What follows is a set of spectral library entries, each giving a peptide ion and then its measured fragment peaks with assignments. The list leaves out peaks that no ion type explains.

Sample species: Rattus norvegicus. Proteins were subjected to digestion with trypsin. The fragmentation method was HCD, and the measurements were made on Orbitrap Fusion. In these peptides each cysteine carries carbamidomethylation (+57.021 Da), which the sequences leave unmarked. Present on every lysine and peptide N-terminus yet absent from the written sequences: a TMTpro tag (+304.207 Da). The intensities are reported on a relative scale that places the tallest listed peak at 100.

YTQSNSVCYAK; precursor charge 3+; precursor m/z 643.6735
<peaks>
136.076 45 = Y immonium
159.113 7 = SV-CO internal
174.088 2 = SN-CO internal
184.072 14 = SN-H2O internal
187.108 2 = SV internal
202.083 20 = SN internal
212.104 3 = TQ-H2O internal
230.114 5 = TQ internal
260.107 5 = VC internal
271.104 18 = SNS-H2O internal
289.115 6 = SNS internal
296.107 43 = CY-CO internal
305.215 32 = intact tag
324.102 9 = CY internal
347.140 2 = SVC internal
395.139 5 = CYA internal
440.284 15 = a1
451.321 79 = y1
468.278 66 = b1
522.358 100 = y2
541.332 5 = a2
551.316 24 = b2-H2O
569.326 49 = b2
669.390 9 = a3
679.374 9 = b3-H2O
685.421 38 = y3
697.385 56 = b3
756.422 5 = a4
766.406 16 = b4-H2O
784.416 31 = b4
827.441 4 = y4-H2O
845.452 28 = y4
870.463 5 = a5
898.460 21 = b5
957.496 7 = a6
967.482 32 = b6-H2O
985.493 18 = b6
1056.564 3 = a7
1067.540 2 = b7-NH3
1084.555 3 = b7
</peaks>
How sure: confident, 99%

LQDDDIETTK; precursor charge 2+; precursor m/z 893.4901
<peaks>
244.093 4 = QD internal
305.214 72 = intact tag
346.088 5 = DDD internal
390.303 51 = a1
418.298 89 = b1
451.319 67 = y1
474.146 9 = QDDD internal
518.362 7 = a2
534.356 3 = y2-H2O
546.356 33 = b2
552.367 42 = y2
653.415 57 = y3
661.383 50 = b3
764.445 7 = y4-H2O
776.410 37 = b4
782.458 41 = y4
884.980 5 = parent-NH3++
891.437 100 = b5
895.541 25 = y5
976.526 8 = a6
1004.522 29 = b6
1010.567 16 = y6
1105.567 5 = a7
1125.592 5 = y7
1133.563 35 = b7
1216.594 8 = b8-H2O
1234.609 9 = b8
1240.618 8 = y8
1317.651 4 = b9-H2O
1350.666 6 = y9-H2O
</peaks>
How sure: confident, 99%